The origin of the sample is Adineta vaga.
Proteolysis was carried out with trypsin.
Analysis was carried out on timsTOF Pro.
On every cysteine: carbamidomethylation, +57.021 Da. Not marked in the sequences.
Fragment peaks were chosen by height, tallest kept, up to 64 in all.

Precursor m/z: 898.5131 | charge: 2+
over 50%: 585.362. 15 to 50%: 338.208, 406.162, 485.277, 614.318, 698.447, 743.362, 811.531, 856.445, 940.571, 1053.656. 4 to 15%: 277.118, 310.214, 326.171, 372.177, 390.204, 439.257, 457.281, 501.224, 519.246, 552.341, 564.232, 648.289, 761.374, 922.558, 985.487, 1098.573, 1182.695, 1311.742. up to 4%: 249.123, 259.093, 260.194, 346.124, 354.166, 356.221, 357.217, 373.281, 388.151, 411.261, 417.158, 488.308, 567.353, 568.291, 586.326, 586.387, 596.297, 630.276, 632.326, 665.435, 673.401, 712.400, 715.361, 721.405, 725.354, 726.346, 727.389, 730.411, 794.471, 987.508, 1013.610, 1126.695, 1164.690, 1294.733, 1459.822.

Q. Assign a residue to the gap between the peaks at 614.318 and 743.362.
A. It works out to 129.044, which fits glutamate (E) (residue mass 129.043).

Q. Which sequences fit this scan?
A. (pyro)-QLIFEEIEIIPDLLK - very strong, 99%

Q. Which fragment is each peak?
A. FE-CO internal (249.123), EE internal (259.093), y2 (260.194), FE internal (277.118), a3 (310.214), IPD internal (326.171), b3 (338.208), EEI-H2O internal (354.166), IEI internal (356.221), EEI internal (372.177), y3 (373.281), FEE-H2O internal (388.151), IFE internal (390.204), FEE internal (406.162), IIPD internal (439.257), a4 (457.281), b4 (485.277), y4 (488.308), IFEE internal (519.246), y5-H2O (567.353), y5 (585.362), a5 (586.326), b5 (614.318), y6 (698.447), b6-H2O (725.354), b6 (743.362), y7 (811.531), b7 (856.445), y8-H2O (922.558), y8 (940.571), b8 (985.487), y9 (1053.656), b9 (1098.573), y10-H2O (1164.690), y10 (1182.695), y11 (1311.742)

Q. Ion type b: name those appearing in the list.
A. b3, b4, b5, b6, b7, b8 and b9.